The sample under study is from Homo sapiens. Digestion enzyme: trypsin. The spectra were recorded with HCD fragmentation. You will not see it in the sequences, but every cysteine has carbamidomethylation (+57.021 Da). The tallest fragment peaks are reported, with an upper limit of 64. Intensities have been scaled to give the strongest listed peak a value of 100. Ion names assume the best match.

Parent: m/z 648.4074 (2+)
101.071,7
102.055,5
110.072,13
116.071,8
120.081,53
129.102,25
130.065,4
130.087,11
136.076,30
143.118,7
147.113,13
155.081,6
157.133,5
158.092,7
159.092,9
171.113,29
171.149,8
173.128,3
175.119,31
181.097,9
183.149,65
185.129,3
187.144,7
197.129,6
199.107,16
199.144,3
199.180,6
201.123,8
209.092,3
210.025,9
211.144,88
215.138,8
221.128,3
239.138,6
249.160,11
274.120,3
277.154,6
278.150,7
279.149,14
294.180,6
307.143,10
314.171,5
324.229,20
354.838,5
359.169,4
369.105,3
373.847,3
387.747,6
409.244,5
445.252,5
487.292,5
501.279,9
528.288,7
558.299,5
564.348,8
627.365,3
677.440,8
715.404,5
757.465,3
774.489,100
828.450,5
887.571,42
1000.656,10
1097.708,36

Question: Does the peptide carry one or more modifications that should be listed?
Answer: No, nothing to report.

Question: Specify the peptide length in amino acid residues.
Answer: Its length is 11 residues.

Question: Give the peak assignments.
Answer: 136.076 Y immonium | 158.092 y1-NH3+ | 171.113 a2+ | 175.119 y1+ | 181.097 b2-H2O+ | 199.107 b2+ | 278.150 b3-H2O+ | 324.229 internal-PIL | 387.747 y6++ | 409.244 b4+ | 487.292 internal-PLIY | 564.348 y4+ | 677.440 y5+ | 757.465 y6-NH3+ | 774.489 y6+ | 887.571 y7+ | 1000.656 y8+ | 1097.708 y9+

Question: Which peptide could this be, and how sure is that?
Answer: PTPILPLIYIR (almost certain)

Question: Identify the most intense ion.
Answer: The peak at m/z 774.489 is assigned to y6+, which represents the last 6 residues (PLIYIR), charge 1+.

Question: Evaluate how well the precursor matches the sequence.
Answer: Using the theoretical m/z of 648.4079, one obtains an error of -0.8 ppm.